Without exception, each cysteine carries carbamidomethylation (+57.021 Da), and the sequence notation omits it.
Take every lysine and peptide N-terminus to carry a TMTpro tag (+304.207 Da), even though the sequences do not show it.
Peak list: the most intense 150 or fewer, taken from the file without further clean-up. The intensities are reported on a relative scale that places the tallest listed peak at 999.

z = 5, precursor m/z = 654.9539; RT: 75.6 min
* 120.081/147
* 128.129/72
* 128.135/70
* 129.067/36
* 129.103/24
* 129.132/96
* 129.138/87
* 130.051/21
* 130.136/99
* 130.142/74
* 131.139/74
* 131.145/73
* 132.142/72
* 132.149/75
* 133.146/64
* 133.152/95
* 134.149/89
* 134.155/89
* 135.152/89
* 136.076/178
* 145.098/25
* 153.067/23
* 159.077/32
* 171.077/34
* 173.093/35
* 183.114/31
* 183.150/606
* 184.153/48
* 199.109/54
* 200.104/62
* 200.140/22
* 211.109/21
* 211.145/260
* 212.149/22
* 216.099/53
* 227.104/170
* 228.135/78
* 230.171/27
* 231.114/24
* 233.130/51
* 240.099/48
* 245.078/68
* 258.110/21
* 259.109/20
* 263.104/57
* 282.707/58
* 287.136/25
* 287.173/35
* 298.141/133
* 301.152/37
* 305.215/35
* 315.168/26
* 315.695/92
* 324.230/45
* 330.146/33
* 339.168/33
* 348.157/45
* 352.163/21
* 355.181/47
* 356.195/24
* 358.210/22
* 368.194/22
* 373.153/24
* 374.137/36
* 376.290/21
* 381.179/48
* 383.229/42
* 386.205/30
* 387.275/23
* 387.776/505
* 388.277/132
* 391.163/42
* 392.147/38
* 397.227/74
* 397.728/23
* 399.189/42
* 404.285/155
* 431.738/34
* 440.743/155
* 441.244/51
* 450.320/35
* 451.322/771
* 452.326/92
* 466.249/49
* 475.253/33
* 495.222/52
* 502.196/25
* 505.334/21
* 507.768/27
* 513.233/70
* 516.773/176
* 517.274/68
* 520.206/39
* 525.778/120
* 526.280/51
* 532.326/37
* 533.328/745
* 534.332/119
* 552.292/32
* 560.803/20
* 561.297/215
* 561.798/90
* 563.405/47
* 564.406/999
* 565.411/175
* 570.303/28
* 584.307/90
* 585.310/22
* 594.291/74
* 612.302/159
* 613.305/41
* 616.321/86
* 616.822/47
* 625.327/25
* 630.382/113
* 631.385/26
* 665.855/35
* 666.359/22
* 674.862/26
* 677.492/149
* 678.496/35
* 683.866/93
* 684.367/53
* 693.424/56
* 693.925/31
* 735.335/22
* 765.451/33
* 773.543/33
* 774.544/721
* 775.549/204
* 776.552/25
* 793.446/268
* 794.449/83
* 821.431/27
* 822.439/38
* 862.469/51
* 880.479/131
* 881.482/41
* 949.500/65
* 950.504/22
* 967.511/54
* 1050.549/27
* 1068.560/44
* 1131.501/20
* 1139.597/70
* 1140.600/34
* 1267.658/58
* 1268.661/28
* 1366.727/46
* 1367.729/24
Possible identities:
#1 VEPYSSTAQVQFDEPEATGGVPILK (99%)
PTMs: only the fixed ones
Calculated mass: 3269.7317 Da
Error: +0.4 ppm
Matched intensity: 76%
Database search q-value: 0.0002
Protein match: Neural cell adhesion molecule 1 (Ncam1, P13595)
Location: 509-533
Residues whose order the peaks leave open: Q11-E14, P15-V21
Interpreted peaks: 120.08 Imm-F, 128.13 tag reporter, 128.14 tag reporter, 129.13 tag reporter, 129.14 tag reporter, 130.14 tag reporter, 130.14 tag reporter, 131.14 tag reporter, 131.15 tag reporter, 132.14 tag reporter, 132.15 tag reporter, 133.15 tag reporter, 133.15 tag reporter, 134.15 tag reporter, 134.16 tag reporter, 135.15 tag reporter, 136.08 Imm-Y, 145.10 int TA-CO, 159.08 int TG, 173.09 int TA, 183.15 int PI-CO, 184.15 int PI-CO+i, 199.11 int EP-CO, 200.10 int AQ, 200.14 int QV-CO, 211.15 int PI, 212.15 int PI+i, 216.10 int TGG, 227.10 int EP, 228.14 int QV, 245.08 int DE, 263.10 int FD, 282.71 y2^2, 287.14 int ATGG, 298.14 int PEA, 301.15 int TAQ, 305.22 whole tag, 315.17 int TGGV, 324.23 int PIL, 330.15 int PYS-H2O, 348.16 int PYS, 356.20 int QVQ, 374.14 int FDE-H2O, 376.29 a1, 387.78 y4^2, 388.28 y4^2+i, 391.16 int QFD, 392.15 int FDE, 399.19 int PEAT, 404.29 b1, 451.32 y1, 452.33 y1+i, 505.33 a2, 513.23 int PEATGG, 520.21 int QFDE, 533.33 b2, 534.33 b2+i, 564.41 y2, 565.41 y2+i, 630.38 b3, 631.39 b3+i, 677.49 y3, 678.50 y3+i, 693.42 y11^2, 693.93 y11^2+i, 765.45 a4, 774.54 y4, 775.55 y4+i, 776.55 y4+2i, 793.45 b4, 794.45 b4+i, 862.47 b5-H2O, 880.48 b5, 881.48 b5+i, 949.50 b6-H2O, 950.50 b6-H2O+i, 967.51 b6, 1050.55 b7-H2O, 1068.56 b7, 1139.60 b8, 1140.60 b8+i, 1267.66 b9, 1268.66 b9+i, 1366.73 b10, 1367.73 b10+i

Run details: Species: Mus musculus. Conditions of this sample: extract: streptavidin-enriched biotinylated proteins; fraction: fraction 5. The proteins were cleaved with trypsin. Fragmented by HCD.